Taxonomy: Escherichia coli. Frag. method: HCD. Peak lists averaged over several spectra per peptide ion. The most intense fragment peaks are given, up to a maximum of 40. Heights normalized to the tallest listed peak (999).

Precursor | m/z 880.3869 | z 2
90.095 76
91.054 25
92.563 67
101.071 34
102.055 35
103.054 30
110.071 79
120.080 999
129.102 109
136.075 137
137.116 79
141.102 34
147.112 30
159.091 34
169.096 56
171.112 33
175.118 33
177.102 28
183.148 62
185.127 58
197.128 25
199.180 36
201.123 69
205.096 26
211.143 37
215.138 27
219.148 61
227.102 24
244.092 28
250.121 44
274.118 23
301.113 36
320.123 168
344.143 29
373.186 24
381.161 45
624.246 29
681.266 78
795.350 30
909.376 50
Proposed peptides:
* GDFVGFDIDLGNEMCK | high, 90%
Calculated monoisotopic mass: 1758.7593 Da
Bonds covered: 7 of 15
Order taken from the database: G1-F3, V4-I8, D9-L10, N12-E13
Interpreted peaks:
102.055: Imm-E
120.080: Imm-F
129.102: y1-H2O
147.112: y1
171.112: internal LG
177.102: internal GF-CO
205.096: internal GF
244.092: internal NE
250.121: y2
301.113: internal GNE
320.123: b3
344.143: internal DID
381.161: y3
624.246: y5
681.266: y6
909.376: y8